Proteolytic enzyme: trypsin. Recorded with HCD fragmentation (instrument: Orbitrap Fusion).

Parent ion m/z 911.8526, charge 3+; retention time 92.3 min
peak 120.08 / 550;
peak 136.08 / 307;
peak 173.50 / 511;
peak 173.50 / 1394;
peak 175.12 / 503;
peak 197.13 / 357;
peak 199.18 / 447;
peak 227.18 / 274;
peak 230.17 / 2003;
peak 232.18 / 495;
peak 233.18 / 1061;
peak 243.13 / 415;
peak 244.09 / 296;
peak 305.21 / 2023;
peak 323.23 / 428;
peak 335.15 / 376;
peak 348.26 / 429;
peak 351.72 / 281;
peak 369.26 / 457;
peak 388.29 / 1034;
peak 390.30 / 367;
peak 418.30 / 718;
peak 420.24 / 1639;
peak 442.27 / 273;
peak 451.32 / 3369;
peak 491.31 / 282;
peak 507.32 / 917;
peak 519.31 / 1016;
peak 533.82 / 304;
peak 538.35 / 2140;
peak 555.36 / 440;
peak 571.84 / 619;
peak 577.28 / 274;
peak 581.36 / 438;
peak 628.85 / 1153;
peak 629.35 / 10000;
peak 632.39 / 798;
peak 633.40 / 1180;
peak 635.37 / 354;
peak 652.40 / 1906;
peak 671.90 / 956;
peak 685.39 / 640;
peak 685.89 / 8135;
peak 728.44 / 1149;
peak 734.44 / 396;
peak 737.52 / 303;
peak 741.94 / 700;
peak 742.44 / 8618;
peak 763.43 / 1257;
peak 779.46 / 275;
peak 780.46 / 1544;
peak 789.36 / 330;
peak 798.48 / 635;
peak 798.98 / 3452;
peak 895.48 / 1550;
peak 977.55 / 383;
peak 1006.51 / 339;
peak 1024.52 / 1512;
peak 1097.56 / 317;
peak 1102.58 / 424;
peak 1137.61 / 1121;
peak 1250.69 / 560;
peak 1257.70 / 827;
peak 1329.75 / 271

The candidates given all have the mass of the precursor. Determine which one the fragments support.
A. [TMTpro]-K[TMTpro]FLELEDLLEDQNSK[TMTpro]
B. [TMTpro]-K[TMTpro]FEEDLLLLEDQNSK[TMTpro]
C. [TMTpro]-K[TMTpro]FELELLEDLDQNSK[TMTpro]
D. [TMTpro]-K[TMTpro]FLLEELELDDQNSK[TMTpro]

B, which is [TMTpro]-K[TMTpro]FEEDLLLLEDQNSK[TMTpro].

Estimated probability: 99%
Annotation: 120.08 = F immonium; 199.18 = internal-LL-CO; 227.18 = internal-LL; 243.13 = internal-LE; 244.09 = internal-DQ; 305.21 = intact tag; 369.26 = b1++; 451.32 = y1; 507.32 = b3++; 538.35 = y2; 571.84 = b4++; 629.35 = b5++; 635.37 = y3-NH3; 652.40 = y3; 685.89 = b6++; 737.52 = b1; 742.44 = b7++; 763.43 = y4-NH3; 780.46 = y4; 798.98 = b8++; 895.48 = y5; 977.55 = b11++; 1006.51 = y6-H2O; 1024.52 = y6; 1137.61 = y7; 1250.69 = y8; 1257.70 = b5